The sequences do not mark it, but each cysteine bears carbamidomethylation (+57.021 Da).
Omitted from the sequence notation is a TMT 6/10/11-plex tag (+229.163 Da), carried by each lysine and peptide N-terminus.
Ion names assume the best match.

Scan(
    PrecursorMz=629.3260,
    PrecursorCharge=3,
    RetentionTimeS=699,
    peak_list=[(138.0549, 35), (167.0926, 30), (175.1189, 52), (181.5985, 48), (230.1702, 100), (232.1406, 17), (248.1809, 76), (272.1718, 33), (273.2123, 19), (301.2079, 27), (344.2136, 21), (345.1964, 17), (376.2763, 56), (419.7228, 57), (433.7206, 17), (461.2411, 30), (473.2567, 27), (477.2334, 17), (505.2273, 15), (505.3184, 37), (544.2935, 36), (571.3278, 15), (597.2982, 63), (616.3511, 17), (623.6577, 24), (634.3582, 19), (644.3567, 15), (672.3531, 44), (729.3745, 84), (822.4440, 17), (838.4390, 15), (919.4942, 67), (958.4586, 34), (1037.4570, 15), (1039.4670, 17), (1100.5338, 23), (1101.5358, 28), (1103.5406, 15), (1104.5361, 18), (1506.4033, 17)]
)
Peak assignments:
- 230.1702: intact tag
- 345.1964: b(1)
- 376.2763: y(1)
- 433.7206: b(6)++
- 473.2567: b(2)
- 505.3184: y(2)
- 544.2935: b(3)
- 616.3511: y(3)-H2O
- 623.6577: parent-NH3+++
- 634.3582: y(3)
- 644.3567: a(4)
- 672.3531: b(4)
- 729.3745: b(5)
- 822.4440: y(5)
- 919.4942: y(6)
Proposed peptides:
#1 DQAQGHTPSTEEK, very high
Modifications: only the fixed ones | Monoisotopic mass: 1884.9583 Da | Mass error: -1.1 ppm | Share of listed intensity explained: 44% | Neutral mass: 1884.956 Da | Order taken from the database: S9-T10

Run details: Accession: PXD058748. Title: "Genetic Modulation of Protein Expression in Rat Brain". The sample derives from Rattus norvegicus. Experimental condition: material: whole brain. Peptides were produced with trypsin as the protease. Instrument: Orbitrap Fusion (fragmentation by HCD).